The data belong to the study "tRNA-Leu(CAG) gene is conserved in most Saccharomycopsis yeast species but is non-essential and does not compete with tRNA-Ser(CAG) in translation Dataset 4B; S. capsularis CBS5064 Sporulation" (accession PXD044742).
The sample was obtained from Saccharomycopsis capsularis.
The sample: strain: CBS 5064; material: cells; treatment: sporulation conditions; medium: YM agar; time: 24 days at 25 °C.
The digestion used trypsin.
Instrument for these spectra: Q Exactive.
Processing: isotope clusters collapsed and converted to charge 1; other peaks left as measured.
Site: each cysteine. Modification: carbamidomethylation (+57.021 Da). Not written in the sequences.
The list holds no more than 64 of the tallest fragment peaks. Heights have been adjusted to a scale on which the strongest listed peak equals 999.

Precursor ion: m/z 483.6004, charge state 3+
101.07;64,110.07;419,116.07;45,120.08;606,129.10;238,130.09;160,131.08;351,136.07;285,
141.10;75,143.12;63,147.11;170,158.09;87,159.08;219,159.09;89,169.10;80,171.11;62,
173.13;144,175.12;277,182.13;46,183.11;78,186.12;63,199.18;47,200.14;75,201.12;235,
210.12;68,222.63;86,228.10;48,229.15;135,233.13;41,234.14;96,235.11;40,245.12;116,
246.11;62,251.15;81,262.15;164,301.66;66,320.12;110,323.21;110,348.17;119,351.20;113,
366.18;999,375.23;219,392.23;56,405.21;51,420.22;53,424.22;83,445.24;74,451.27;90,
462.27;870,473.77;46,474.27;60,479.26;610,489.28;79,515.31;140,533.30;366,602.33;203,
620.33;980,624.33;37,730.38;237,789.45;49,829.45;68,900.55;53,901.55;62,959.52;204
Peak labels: 175.12 -> y1+ +R, 262.15 -> y2+ +S, 375.23 -> y3+ +L, 462.27 -> y4+ +S, 533.30 -> y5+ +A, 620.33 -> y6+ +S, 366.18 -> b3+ +DIH, 479.26 -> b4+ +L, 730.38 -> b7+ +PPG, 829.45 -> b8+ +V, 158.09 -> y1-NH3+, 245.12 -> y2-NH3+, 445.24 -> y4-NH3+, 222.63 -> y4-H2O++, 301.66 -> y6-H2O++, 351.20 -> y7-H2O++, 348.17 -> b3-H2O+, 201.12 -> a2+, 131.08 -> int. SA-CO, 159.08 -> int. SA, 228.10 -> int. SAS-H2O, 246.11 -> int. SAS, 251.15 -> int. IH, 110.07 -> H immonium
Interpretation: DIHLPPGVSASLSR
ID confidence: near certain
Mods: none
Monoisotopic mass: 1447.7783 Da
Error: +0.7 ppm
Intensity explained: 62%
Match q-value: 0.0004